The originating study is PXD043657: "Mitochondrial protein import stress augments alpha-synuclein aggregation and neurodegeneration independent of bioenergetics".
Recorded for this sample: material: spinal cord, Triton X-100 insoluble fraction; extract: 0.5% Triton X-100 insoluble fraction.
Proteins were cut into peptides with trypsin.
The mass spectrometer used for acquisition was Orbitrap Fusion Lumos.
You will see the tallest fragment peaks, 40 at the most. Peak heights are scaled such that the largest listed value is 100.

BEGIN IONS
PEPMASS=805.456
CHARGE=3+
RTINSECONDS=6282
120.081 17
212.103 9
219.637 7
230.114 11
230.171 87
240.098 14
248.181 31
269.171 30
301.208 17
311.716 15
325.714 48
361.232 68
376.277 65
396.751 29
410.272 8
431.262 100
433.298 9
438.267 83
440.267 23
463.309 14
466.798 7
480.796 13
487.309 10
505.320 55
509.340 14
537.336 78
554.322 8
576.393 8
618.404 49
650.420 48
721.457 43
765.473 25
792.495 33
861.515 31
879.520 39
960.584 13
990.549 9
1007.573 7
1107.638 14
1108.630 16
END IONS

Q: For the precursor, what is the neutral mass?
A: 2413.346 Da, calculated as (m/z − 1.00728) × 3.

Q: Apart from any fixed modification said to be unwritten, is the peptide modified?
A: Yes, it is modified: a TMT 6/10/11-plex tag on the N-terminus and a TMT 6/10/11-plex tag on K18.

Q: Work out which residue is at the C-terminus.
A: K, that is, lysine.

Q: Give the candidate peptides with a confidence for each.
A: [TMT6plex]-AHVLAASVEQATQNFLEK[TMT6plex]
ID confidence: 95%

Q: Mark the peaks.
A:
y1: 376.277
y2: 505.320
y3: 618.404
y4: 765.473
y6: 1007.573
y7: 1108.630
b1: 301.208
b2: 438.267
b2^2: 219.637
b3: 537.336
b3^2: 269.171
b4: 650.420
b4^2: 325.714
b5: 721.457
b5^2: 361.232
b6: 792.495
b6^2: 396.751
b7: 879.520
b7^2: 440.267
b9: 1107.638
b9^2: 554.322
y2-H2O: 487.309
y6-NH3: 990.549
b7-H2O: 861.515
b7-H2O^2: 431.262
b8-H2O: 960.584
b8-H2O^2: 480.796
a2: 410.272
a3: 509.340
internal TQ-H2O: 212.103
internal TQ: 230.114
imm(F): 120.081
tag ion: 230.171

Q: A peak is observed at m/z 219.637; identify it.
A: For m/z 219.637, the assignment is b2^2: the first 2 residues (AH), charge 2+.